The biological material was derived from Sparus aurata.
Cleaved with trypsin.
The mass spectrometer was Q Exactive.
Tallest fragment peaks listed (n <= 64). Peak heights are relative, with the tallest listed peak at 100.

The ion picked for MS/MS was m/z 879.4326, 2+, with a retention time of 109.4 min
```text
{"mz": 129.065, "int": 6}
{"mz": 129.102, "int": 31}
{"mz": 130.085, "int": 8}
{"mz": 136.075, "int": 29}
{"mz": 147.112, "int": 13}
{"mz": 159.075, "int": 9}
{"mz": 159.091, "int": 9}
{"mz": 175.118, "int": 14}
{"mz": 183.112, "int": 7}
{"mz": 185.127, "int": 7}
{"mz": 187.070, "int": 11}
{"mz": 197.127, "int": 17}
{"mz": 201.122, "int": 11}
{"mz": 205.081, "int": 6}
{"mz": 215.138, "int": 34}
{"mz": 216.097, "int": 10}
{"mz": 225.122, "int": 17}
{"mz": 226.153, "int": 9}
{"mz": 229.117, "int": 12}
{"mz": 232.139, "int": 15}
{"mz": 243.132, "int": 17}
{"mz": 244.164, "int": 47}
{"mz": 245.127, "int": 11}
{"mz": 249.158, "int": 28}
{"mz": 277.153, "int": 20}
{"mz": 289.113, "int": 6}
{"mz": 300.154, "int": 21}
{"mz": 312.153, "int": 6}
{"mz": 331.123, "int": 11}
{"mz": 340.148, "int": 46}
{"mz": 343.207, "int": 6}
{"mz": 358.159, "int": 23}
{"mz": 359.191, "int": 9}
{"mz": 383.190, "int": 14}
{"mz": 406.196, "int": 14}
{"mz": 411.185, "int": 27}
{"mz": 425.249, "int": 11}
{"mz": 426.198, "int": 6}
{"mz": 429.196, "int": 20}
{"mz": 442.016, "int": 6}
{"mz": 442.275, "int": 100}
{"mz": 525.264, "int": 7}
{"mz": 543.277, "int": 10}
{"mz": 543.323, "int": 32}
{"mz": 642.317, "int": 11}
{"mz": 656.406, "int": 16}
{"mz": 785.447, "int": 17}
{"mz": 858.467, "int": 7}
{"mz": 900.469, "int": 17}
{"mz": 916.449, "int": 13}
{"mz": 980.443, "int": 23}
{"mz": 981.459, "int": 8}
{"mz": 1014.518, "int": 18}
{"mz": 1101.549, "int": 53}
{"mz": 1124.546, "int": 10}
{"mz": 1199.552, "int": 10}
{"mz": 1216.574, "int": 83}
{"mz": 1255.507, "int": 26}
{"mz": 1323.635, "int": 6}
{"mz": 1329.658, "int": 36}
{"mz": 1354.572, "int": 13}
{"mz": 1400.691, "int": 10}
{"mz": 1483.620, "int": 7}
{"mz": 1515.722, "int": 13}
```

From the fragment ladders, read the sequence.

The precursor m/z of 879.4326 at charge 2+ translates to a neutral mass of 1756.851 Da.

y ions, from the C-terminus, starting at water plus a proton (19.018):
y1 175.118: +156.100 = R
y2 232.139: +57.021 = G
y4 442.275: +210.136 = a gap that fits L/I + P (order open)
y5 543.323: +101.048 = T
y6 656.406: +113.083 = L/I
y7 785.447: +129.041 = E
y8 900.469: +115.022 = D
y9 1014.518: +114.049 = N
y10 1101.549: +87.031 = S
y11 1216.574: +115.025 = D
y12 1329.658: +113.084 = L/I
y13 1400.691: +71.033 = A
y14 1515.722: +115.031 = D
MH+ - last y ion: 242.14 = a gap that fits E + L/I, or K + N (order open)

b series (read from the N-terminus; start 1.007, a proton):
b2 243.132: +242.125 = a gap that fits E + L/I, or K + N (order open)
b3 358.159: +115.027 = D
b4 429.196: +71.037 = A

These singly charged ions give only part of the sequence: <242.125>DALDSNDELT<210.136>GR. Mass does not tell L from I, so L stands for either.

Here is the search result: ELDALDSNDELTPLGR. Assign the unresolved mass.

- EL: calculated 242.127, observed 242.125
- PL: calculated 210.137, observed 210.136
Whole peptide: calculated 1756.848 Da, measured 1756.851.

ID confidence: confident
Identified fragments:
159.075 → internal DA-28
175.118 → y1
185.127 → internal AL
187.070 → internal DA
201.122 → internal LD-28
215.138 → a2
225.122 → b2-18
229.117 → internal LD
232.139 → y2
243.132 → b2
300.154 → internal LDA
340.148 → b3-18
358.159 → b3
411.185 → b4-18
425.249 → y4-17
429.196 → b4
442.275 → y4
543.323 → y5
656.406 → y6
785.447 → y7
900.469 → y8
1014.518 → y9
1101.549 → y10
1199.552 → y11-17
1216.574 → y11
1329.658 → y12
1400.691 → y13
1515.722 → y14
Looks chimeric with: YLEVGGDEFDEEVMK/2 at m/z 880.39, with y1 147.112, b2 277.153, b3 406.196, y11 1255.507, y12 1354.572, y13 1483.620